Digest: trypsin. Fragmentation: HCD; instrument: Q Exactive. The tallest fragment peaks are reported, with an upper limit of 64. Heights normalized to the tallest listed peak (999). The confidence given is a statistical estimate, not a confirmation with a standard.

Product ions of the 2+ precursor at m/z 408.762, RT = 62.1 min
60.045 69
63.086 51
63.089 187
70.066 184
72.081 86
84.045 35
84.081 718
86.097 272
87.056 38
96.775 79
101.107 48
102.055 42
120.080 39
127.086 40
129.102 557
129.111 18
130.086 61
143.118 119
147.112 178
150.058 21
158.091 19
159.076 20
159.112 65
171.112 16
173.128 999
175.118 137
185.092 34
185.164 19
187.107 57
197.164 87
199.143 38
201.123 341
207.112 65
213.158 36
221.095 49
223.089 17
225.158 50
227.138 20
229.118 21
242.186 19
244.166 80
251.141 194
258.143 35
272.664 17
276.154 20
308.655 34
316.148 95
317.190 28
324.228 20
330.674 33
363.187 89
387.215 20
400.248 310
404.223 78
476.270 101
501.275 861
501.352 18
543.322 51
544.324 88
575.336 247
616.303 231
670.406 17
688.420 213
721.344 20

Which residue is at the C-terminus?
Lysine, K.

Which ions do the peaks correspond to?
y1 +K	147.112
y2 +Q[Deamidated]	276.154
y3 +S	363.187
y4 +L	476.270
y5 +V	575.336
y6 +L	688.420
b2 +KL	242.186
b6	670.406
y1-H2O	129.102
y1-NH3	130.086
y2-H2O	258.143
b2-NH3	225.158
b3-NH3	324.228
a1	101.107
parent-NH3 2+	400.248
Imm-S	60.045
Imm-V	72.081
Imm-K-NH3	84.081
Imm-L/I	86.097

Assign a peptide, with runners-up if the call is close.
KLVLSQ[Deamidated]K [99%]

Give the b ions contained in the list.
b2 and b6.

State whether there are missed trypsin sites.
n = 1; after K1.